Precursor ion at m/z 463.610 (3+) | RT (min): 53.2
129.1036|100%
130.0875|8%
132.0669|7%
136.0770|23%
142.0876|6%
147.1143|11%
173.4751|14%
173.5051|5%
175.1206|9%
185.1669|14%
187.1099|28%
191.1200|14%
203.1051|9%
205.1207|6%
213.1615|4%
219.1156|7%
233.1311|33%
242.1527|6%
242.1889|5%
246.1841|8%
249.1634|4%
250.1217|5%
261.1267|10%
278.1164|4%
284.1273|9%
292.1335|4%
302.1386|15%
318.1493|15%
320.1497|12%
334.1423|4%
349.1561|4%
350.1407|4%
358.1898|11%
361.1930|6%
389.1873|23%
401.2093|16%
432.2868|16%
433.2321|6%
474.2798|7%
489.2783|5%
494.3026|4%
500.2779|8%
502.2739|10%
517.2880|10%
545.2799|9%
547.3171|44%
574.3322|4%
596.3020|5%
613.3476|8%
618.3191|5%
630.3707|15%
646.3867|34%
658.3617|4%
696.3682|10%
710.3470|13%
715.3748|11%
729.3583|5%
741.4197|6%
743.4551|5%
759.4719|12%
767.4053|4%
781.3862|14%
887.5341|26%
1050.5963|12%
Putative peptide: LKPYGALVDK[Carboxymethyl]VK
Confidence: fair, 75%
Close rivals: n/a
Measured neutral mass: 1387.808 Da
Annotation:
- 129.1036: y1-18
- 130.0875: y1-17
- 136.0770: imm. Y
- 147.1143: y1
- 242.1527: int. GAL
- 242.1889: b2
- 246.1841: y2
- 292.1335: int. YGA
- 318.1493: int. PYG
- 389.1873: int. PYGA
- 401.2093: int. VDK[Carboxymethyl]
- 432.2868: y3
- 500.2779: int. VDK[Carboxymethyl]V
- 502.2739: int. PYGAL
- 517.2880: y9-17(2+)
- 547.3171: y4
- 574.3322: y10(2+)
- 613.3476: b11-17(2+)
- 630.3707: b6
- 646.3867: y5
- 743.4551: b7
- 759.4719: y6
- 887.5341: y8
- 1050.5963: y9

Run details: The sample was obtained from Sus scrofa. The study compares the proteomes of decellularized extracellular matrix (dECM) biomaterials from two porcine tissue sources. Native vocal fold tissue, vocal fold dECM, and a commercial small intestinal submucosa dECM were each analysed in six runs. Experimental condition: material: small intestinal submucosa; treatment: decellularized (commercial). Digestion protease: trypsin. Instrument of acquisition: Orbitrap Fusion.